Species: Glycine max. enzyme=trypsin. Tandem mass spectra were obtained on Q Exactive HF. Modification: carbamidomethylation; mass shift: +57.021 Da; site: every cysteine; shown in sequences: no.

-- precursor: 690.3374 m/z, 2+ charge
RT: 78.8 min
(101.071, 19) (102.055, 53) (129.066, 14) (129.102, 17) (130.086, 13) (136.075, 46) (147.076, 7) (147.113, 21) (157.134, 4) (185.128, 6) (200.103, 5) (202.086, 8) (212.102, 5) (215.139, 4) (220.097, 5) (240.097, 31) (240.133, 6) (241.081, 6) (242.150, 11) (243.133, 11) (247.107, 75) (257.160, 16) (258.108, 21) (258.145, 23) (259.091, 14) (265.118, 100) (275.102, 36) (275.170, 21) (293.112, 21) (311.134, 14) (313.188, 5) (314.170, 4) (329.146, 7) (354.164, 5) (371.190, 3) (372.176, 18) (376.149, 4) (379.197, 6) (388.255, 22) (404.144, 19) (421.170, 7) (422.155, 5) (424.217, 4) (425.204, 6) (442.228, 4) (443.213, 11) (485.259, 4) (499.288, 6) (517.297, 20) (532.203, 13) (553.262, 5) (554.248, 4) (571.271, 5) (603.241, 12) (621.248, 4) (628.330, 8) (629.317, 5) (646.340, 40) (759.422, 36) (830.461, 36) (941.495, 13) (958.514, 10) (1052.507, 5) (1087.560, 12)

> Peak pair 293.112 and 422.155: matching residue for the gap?
Taking the difference yields 129.043, in agreement with glutamate (E), residue mass 129.043.

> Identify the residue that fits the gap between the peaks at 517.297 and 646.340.
Between the peaks lies a gap of 129.043, matching glutamate (E), for which the residue mass is 129.043.

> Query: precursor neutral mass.
1378.660 Da, obtained as 2 × (m/z − 1.00728).

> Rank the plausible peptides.
EYEQAIEELQK (prob. 0.99)

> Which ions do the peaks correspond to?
[(265.118, "a2"), (102.055, "a1"), (136.075, "imm(Y)"), (646.340, "y5"), (759.422, "y6"), (830.461, "y7"), (275.102, "b2-H2O"), (240.097, "int(EQ-H2O)"), (258.145, "y2-NH3"), (388.255, "y3"), (147.113, "y1"), (293.112, "b2"), (258.108, "int(EQ)"), (275.170, "y2"), (517.297, "y4"), (404.144, "b3-H2O"), (101.071, "imm(Q)"), (372.176, "int(IEE)"), (129.102, "y1-H2O"), (257.160, "y2-H2O"), (311.134, "int(EQA-H2O)"), (259.091, "int(EE)"), (532.203, "b4-H2O"), (941.495, "y8-NH3"), (130.086, "y1-NH3"), (1087.560, "y9"), (603.241, "b5-H2O"), (443.213, "int(AIEE)"), (242.150, "int(LQ)"), (243.133, "int(IE)"), (958.514, "y8"), (628.330, "y5-H2O"), (421.170, "int(YEQ)"), (329.146, "int(EQA)"), (241.081, "int(EE-H2O)"), (499.288, "y4-H2O"), (185.128, "int(AI)"), (422.155, "b3"), (354.164, "int(IEE-H2O)"), (313.188, "int(QAI)"), (629.317, "y5-NH3"), (200.103, "int(QA)"), (215.139, "int(IE-CO)"), (157.134, "int(AI-CO)"), (442.228, "int(EQAI)"), (485.259, "int(IEEL)"), (314.170, "int(AIE)"), (621.248, "b5"), (371.190, "int(ELQ)")]

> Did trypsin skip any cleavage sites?
No missed cleavages.

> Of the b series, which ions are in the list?
b2, b3 and b5.